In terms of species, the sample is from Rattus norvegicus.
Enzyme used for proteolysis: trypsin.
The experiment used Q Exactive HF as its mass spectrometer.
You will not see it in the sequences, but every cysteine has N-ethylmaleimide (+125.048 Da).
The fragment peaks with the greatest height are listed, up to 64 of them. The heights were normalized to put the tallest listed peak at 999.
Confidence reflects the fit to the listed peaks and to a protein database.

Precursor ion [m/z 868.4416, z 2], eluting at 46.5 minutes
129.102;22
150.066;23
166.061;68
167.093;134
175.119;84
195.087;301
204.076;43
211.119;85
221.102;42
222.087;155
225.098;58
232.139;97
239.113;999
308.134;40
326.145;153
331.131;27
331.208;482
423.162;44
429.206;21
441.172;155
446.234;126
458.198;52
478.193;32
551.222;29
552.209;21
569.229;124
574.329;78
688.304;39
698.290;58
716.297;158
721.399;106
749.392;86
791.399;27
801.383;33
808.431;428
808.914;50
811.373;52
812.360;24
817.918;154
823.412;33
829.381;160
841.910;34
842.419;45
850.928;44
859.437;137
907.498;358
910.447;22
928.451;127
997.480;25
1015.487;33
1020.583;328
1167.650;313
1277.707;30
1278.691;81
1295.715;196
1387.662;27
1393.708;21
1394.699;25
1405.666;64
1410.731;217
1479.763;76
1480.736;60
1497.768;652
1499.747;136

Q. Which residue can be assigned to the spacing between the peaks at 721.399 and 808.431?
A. The two peaks differ by 87.032; this matches serine (S), residue mass 87.032.

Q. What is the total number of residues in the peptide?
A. 15 residues in total.

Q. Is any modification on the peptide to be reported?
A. Modifications to report: none.

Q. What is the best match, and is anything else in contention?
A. THSDQFLVSFKDVGR
ID confidence: confident, 99%

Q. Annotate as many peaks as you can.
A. 175.12 [y_1]; 211.12 [a_2]; 221.10 [b_2-H2O]; 225.10 [int HS]; 232.14 [y_2]; 239.11 [b_2]; 308.13 [b_3-H2O]; 326.15 [b_3]; 331.21 [y_3]; 423.16 [b_4-H2O]; 429.21 [y_4-NH3]; 441.17 [b_4]; 446.23 [y_4]; 478.19 [int SDQF]; 551.22 [b_5-H2O]; 552.21 [b_5-NH3]; 569.23 [b_5]; 574.33 [y_5]; 688.30 [a_6]; 698.29 [b_6-H2O]; 716.30 [b_6]; 721.40 [y_6]; 749.39 [y_13++]; 791.40 [y_7-NH3]; 801.38 [a_7]; 808.43 [y_7]; 808.91 [y_14-H2O++]; 811.37 [b_7-H2O]; 812.36 [b_7-NH3]; 817.92 [y_14++]; 829.38 [b_7]; 859.44 [precursor-H2O++]; 907.50 [y_8]; 910.45 [b_8-H2O]; 928.45 [b_8]; 997.48 [b_9-H2O]; 1015.49 [b_9]; 1020.58 [y_9]; 1167.65 [y_10]; 1277.71 [y_11-H2O]; 1278.69 [y_11-NH3]; 1295.72 [y_11]; 1387.66 [b_12-H2O]; 1393.71 [y_12-NH3]; 1394.70 [y_12-NH3 iso1]; 1405.67 [b_12]; 1410.73 [y_12]; 1479.76 [y_13-H2O]; 1480.74 [y_13-NH3]; 1497.77 [y_13]

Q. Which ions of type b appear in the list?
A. b2, b3, b4, b5, b6, b7, b8, b9 and b12.

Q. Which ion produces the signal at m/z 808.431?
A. For m/z 808.431, the assignment is y_7: the last 7 residues (SFKDVGR), charge 1+.

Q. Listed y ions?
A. y1, y2, y3, y4, y5, y6, y7, y8, y9, y10, y11, y12, y13 and y14.

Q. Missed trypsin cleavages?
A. 1 missed, following K11.